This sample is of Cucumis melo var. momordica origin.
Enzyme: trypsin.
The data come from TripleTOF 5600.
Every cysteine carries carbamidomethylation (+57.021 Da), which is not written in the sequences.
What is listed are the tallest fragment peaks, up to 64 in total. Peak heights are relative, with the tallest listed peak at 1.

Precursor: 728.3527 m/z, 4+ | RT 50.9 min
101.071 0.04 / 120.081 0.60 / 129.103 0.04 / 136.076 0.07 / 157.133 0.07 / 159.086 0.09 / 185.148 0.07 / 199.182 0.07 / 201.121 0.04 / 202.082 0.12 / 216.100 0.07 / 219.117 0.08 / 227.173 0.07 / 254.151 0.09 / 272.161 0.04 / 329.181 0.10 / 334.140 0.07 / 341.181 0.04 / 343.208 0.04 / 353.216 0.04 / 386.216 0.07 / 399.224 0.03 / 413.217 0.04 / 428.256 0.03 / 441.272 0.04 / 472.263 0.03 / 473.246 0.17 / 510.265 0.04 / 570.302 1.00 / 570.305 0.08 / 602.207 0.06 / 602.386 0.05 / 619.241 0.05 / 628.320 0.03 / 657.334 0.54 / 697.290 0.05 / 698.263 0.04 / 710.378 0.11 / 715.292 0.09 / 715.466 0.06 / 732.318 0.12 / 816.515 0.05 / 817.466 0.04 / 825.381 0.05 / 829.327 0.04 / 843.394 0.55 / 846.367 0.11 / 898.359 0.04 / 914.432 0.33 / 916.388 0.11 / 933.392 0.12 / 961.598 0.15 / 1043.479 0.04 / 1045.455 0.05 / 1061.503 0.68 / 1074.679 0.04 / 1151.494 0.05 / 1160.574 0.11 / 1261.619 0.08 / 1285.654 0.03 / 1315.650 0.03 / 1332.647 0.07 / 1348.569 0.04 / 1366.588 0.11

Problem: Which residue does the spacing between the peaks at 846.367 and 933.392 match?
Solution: The gap comes to 87.025. The residue that fits is serine (S), residue mass 87.032.

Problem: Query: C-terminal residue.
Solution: That is arginine (R).

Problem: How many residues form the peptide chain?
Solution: Residue count: 29.

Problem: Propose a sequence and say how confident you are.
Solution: SNSTDNLNSFASQIVATVFADASPSGGPR
Chance of being right: 0.99

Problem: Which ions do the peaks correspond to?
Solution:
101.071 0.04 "immonium Q" / 120.081 0.60 "immonium F" / 129.103 0.04 "unknown" / 136.076 0.07 "unknown" / 157.133 0.07 "unknown" / 159.086 0.09 "unknown" / 185.148 0.07 "unknown" / 199.182 0.07 "unknown" / 201.121 0.04 "unknown" / 202.082 0.12 "b2" / 216.100 0.07 "internal-SQ" / 219.117 0.08 "unknown" / 227.173 0.07 "unknown" / 254.151 0.09 "internal-VAT-H2O" / 272.161 0.04 "internal-VAT" / 329.181 0.10 "internal-SQI" / 334.140 0.07 "internal-FAD" / 341.181 0.04 "unknown" / 343.208 0.04 "unknown" / 353.216 0.04 "unknown" / 386.216 0.07 "y4" / 399.224 0.03 "unknown" / 413.217 0.04 "unknown" / 428.256 0.03 "unknown" / 441.272 0.04 "unknown" / 472.263 0.03 "unknown" / 473.246 0.17 "y5" / 510.265 0.04 "unknown" / 570.302 1.00 "y6" / 570.305 0.08 "unknown" / 602.207 0.06 "b6-NH3" / 602.386 0.05 "unknown" / 619.241 0.05 "b6" / 628.320 0.03 "unknown" / 657.334 0.54 "y7" / 697.290 0.05 "unknown" / 698.263 0.04 "unknown" / 710.378 0.11 "unknown" / 715.292 0.09 "b7-NH3" / 715.466 0.06 "unknown" / 732.318 0.12 "b7" / 816.515 0.05 "unknown" / 817.466 0.04 "unknown" / 825.381 0.05 "y9-H2O" / 829.327 0.04 "b8-NH3" / 843.394 0.55 "y9" / 846.367 0.11 "b8" / 898.359 0.04 "unknown" / 914.432 0.33 "y10" / 916.388 0.11 "unknown" / 933.392 0.12 "b9" / 961.598 0.15 "unknown" / 1043.479 0.04 "y11-H2O" / 1045.455 0.05 "unknown" / 1061.503 0.68 "y11" / 1074.679 0.04 "unknown" / 1151.494 0.05 "b11" / 1160.574 0.11 "y12" / 1261.619 0.08 "y13" / 1285.654 0.03 "unknown" / 1315.650 0.03 "y14-NH3" / 1332.647 0.07 "y14" / 1348.569 0.04 "b13-H2O" / 1366.588 0.11 "b13"

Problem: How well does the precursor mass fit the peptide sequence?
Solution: We calculate m/z 728.3521, so the error is +0.9 ppm.